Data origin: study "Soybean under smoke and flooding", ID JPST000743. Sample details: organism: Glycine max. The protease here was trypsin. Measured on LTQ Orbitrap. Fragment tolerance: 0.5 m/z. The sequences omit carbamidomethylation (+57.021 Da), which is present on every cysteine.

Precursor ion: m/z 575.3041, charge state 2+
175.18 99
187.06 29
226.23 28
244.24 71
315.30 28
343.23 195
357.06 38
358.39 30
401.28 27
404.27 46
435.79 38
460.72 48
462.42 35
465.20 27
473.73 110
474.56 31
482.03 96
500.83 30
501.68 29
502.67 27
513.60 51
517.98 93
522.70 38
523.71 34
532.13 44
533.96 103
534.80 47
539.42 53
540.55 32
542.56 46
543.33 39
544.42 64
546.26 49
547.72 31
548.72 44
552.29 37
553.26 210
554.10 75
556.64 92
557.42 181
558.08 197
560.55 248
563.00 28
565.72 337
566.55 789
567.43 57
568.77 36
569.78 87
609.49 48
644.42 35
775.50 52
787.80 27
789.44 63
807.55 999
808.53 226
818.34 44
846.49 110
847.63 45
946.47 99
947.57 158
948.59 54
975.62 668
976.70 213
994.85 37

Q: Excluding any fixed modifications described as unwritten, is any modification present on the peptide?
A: The answer is no.

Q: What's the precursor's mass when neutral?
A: Neutral mass = 2 × (m/z − 1.00728) = 1148.594 Da.

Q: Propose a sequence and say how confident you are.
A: SVRPTFSAER
Posterior probability: 0.99

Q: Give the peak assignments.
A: 175.18: y1, 462.42: y4, 609.49: y5, 807.55: y7, 404.27: y7++, 187.06: b2, 343.23: b3, 775.50: b7, 846.49: b8, 975.62: b9, 789.44: y7-H2O, 946.47: y8-NH3, 315.30: a3, 947.57: a9, 566.55: p-H2O++, 808.53: y7 iso1, 847.63: b8 iso1, 976.70: b9 iso1

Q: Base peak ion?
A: m/z 807.55 is y7: the last 7 residues (PTFSAER), charge 1+.

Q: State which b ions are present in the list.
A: b2, b3, b7, b8 and b9.

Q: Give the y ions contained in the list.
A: y1, y4, y5 and y7.

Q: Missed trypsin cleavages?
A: No missed sites.